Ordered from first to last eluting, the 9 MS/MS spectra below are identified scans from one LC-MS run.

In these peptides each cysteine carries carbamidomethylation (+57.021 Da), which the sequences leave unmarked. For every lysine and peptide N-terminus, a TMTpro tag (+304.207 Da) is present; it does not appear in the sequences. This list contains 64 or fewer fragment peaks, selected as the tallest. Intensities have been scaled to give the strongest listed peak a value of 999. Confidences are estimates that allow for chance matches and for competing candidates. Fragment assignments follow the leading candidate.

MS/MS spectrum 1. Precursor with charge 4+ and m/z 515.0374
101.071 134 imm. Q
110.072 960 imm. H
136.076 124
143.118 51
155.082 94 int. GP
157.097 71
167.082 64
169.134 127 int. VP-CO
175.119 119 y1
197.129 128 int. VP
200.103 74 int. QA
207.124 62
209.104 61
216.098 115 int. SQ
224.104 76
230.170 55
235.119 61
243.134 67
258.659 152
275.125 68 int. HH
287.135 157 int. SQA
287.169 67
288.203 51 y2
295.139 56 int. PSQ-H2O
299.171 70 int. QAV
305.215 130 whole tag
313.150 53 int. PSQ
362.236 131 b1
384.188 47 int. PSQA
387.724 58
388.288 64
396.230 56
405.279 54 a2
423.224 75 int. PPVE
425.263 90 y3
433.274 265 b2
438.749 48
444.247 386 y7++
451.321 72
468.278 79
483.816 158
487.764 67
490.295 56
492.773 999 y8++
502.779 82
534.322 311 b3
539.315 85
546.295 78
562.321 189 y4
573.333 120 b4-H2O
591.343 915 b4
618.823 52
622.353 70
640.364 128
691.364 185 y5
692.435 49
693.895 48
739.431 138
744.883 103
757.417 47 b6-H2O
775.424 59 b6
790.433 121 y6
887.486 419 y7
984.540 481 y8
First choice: GATGPSQAVPPVEHHLR, secure
Error: +3.2 ppm; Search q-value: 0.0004; Taxon: Homo sapiens; Measured neutral mass: 2056.120 Da

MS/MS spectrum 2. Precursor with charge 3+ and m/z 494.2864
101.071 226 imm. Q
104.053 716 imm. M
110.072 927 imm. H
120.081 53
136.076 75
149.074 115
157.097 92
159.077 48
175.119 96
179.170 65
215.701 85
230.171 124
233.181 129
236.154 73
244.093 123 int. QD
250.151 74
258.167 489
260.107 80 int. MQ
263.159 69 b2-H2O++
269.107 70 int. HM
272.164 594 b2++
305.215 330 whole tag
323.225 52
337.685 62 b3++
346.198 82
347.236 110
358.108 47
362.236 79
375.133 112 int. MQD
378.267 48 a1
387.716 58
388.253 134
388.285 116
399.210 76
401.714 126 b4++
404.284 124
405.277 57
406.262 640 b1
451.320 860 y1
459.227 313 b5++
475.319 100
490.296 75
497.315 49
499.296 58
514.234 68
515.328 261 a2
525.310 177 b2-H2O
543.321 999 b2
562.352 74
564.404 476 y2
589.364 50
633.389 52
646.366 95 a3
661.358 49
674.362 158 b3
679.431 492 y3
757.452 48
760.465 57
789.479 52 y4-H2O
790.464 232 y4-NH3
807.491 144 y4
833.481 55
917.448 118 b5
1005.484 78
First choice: THMQDLK, secure
Error: +0.6 ppm; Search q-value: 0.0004; Measured neutral mass: 1479.837 Da

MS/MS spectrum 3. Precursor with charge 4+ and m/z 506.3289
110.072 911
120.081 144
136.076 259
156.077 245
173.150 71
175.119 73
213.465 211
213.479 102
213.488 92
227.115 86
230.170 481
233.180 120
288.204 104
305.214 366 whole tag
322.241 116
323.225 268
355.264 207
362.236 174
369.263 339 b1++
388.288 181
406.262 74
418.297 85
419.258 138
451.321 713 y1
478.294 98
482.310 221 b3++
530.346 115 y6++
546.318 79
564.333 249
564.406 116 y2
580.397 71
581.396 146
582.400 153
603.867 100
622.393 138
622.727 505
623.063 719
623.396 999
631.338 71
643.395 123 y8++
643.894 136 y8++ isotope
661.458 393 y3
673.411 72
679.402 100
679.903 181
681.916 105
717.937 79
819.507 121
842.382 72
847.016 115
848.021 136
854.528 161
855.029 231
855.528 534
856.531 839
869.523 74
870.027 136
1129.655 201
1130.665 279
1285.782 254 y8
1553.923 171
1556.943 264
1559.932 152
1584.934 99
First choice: KPELERPIK, secure
Error: +2.3 ppm; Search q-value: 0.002; Taxon: Homo sapiens; Measured neutral mass: 2021.286 Da

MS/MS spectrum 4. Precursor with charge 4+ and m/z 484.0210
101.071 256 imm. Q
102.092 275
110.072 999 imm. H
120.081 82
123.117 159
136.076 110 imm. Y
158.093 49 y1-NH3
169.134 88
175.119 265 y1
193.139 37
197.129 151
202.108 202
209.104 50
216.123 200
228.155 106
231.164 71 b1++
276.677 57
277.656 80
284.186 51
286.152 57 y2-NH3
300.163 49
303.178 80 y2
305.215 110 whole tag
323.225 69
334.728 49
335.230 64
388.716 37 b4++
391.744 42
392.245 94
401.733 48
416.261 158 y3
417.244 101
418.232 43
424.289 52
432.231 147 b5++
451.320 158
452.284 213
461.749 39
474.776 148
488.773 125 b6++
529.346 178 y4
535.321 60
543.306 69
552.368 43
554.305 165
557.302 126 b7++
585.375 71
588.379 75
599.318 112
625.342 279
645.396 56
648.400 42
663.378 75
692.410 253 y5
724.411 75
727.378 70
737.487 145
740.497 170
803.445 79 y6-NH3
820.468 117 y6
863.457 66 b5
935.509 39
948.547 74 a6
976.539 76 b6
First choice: RDAESIHQYLLQR, secure
Error: +2.4 ppm; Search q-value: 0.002; Taxon: Homo sapiens; Measured neutral mass: 1932.055 Da

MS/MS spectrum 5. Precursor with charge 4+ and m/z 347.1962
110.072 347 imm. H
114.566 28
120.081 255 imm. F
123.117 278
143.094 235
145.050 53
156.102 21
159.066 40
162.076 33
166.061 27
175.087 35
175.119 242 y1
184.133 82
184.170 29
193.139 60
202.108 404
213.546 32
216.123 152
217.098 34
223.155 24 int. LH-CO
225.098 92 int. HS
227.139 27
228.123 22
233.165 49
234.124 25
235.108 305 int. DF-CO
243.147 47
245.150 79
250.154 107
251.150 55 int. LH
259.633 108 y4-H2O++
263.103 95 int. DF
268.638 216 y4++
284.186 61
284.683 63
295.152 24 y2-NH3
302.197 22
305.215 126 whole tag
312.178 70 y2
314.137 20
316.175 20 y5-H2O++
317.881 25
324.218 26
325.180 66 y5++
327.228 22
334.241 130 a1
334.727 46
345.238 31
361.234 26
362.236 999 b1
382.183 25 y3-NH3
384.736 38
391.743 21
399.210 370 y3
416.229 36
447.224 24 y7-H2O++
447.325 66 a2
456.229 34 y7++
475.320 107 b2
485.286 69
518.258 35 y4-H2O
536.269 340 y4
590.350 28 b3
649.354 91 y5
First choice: GLDFLHSHR, secure
Error: +1.5 ppm; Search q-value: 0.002; Taxon: Homo sapiens; Measured neutral mass: 1384.756 Da

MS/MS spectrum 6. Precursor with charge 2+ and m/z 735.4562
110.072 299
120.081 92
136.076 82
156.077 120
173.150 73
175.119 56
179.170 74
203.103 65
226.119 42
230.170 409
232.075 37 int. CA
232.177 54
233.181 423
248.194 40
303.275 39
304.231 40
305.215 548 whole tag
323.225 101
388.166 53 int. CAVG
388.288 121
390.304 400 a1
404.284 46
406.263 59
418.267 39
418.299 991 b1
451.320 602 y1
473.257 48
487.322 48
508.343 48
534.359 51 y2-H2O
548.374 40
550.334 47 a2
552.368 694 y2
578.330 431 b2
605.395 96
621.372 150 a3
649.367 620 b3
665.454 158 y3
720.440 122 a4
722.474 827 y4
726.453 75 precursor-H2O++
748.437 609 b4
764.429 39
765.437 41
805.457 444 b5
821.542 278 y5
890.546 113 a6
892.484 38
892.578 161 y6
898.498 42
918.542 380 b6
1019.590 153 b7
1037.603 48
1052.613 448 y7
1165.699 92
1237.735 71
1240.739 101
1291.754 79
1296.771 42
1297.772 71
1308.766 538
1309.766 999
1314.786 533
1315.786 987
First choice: ICAVGITK, secure
Error: +3.1 ppm; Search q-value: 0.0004; Taxon: Homo sapiens; Measured neutral mass: 1468.898 Da

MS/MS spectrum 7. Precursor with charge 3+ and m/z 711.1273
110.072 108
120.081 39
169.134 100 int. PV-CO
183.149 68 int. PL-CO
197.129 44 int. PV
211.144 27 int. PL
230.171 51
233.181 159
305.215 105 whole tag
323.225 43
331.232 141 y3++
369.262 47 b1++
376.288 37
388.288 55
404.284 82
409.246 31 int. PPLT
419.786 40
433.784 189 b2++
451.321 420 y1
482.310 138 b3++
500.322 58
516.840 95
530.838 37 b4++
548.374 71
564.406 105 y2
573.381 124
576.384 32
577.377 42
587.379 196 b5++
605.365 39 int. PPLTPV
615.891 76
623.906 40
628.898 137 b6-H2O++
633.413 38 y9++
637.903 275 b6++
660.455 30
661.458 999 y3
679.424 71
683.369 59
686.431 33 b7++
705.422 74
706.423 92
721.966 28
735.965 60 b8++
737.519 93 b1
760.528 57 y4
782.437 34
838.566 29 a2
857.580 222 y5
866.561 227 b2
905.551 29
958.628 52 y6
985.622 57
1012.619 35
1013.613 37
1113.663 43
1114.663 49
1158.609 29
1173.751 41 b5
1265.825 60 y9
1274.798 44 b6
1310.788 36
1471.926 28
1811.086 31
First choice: KEPPLTPVPLK, secure
Error: +0.1 ppm; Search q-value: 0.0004; Taxon: Homo sapiens; Measured neutral mass: 2130.360 Da

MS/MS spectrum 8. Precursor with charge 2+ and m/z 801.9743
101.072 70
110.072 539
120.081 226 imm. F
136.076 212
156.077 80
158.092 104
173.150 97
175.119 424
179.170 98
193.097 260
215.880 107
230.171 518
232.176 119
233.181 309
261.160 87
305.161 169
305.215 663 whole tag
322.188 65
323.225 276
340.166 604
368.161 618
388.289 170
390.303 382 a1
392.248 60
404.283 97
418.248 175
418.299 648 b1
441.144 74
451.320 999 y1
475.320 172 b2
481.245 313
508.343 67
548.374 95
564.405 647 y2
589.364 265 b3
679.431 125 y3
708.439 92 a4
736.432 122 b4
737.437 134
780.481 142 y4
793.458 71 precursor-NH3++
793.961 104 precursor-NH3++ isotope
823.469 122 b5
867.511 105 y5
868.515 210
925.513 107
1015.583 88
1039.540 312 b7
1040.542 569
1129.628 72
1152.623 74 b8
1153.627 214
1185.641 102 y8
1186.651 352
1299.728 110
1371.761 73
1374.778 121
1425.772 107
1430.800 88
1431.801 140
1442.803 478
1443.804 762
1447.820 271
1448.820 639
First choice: IGNFSTDIK, secure
Error: +4.1 ppm; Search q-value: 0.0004; Taxon: Homo sapiens; Measured neutral mass: 1601.934 Da

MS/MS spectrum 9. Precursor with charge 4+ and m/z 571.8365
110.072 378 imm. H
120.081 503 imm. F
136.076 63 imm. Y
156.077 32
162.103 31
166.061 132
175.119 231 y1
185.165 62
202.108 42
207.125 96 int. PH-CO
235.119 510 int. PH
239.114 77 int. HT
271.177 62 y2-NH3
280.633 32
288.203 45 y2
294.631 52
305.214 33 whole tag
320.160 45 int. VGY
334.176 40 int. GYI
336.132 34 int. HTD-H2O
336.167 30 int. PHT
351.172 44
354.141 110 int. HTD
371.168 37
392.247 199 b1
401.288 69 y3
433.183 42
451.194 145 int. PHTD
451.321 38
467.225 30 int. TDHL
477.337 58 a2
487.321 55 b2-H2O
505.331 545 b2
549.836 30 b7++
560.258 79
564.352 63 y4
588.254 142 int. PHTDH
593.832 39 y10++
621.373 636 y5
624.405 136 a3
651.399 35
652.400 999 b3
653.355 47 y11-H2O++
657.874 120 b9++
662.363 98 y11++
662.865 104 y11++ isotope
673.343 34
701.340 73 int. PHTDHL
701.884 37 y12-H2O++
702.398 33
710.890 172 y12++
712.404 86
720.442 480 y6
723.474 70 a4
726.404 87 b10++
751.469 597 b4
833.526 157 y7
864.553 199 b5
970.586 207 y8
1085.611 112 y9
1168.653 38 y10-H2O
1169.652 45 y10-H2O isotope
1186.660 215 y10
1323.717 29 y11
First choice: SLFVLPHTDHLVGYIIR, secure
Error: +4.6 ppm; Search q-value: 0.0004; Taxon: Homo sapiens; Measured neutral mass: 2283.317 Da

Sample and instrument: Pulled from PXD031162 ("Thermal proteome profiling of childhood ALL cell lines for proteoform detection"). Taxonomy: Homo sapiens. The sample: material: cells; health: childhood B cell precursor acute lymphoblastic leukemia; extract: soluble protein after heat treatment; fraction: 55. The protease here was trypsin. Recorded with HCD fragmentation (instrument: Q Exactive HF).